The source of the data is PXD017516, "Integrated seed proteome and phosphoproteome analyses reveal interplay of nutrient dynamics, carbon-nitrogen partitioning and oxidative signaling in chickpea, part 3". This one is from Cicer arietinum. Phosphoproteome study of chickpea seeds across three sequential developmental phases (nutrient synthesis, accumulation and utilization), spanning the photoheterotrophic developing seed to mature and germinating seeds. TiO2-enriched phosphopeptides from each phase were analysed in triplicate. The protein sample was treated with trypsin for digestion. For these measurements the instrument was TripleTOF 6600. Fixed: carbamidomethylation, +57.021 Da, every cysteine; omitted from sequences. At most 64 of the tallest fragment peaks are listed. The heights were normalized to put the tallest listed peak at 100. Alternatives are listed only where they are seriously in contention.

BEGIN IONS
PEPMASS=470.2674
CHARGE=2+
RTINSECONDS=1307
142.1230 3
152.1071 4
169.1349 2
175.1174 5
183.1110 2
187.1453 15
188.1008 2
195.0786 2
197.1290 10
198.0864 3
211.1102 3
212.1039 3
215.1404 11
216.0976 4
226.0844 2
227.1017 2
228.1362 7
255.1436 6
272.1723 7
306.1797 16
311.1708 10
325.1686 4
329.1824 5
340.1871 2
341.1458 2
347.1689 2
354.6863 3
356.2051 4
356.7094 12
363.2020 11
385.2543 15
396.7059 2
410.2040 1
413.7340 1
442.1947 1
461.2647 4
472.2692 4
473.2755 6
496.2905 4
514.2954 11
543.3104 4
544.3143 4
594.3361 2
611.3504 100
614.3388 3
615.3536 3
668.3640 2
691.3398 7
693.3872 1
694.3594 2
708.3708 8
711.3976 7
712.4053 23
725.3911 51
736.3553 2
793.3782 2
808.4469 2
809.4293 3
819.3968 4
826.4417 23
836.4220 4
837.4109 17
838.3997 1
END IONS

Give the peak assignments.
ion	m/z
y1 +R	175.1174
y2 +P	272.1723
y3 +L	385.2543
y4 +E	514.2954
y5 +P	611.3504
y5++	306.1797
y6 +N	725.3911
y6++	363.2020
y7 +T	826.4417
b2 +LT	215.1404
b3 +N	329.1824
b6 +PEL	668.3640
y2-NH3	255.1436
y4-H2O	496.2905
y5-NH3	594.3361
y6-NH3	708.3708
y6-NH3++	354.6863
y7-H2O	808.4469
y7-NH3	809.4293
b2-H2O	197.1290
b3-H2O	311.1708
a2	187.1453
prec-H2O++	461.2647
internal TN-H2O	198.0864
internal NP	212.1039
internal TN	216.0976
internal PE	227.1017
internal PEL	340.1871
internal NPE	341.1458
internal TNPE	442.1947

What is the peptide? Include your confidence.
1. LTNPELPR 99%

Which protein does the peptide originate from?
inorganic diphosphatase (LOC101494411, A0A1S2YSN6), residues 15 to 22.

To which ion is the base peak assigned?
The m/z 611.3504 peak is y5, meaning the last 5 residues (PELPR), charge 1+.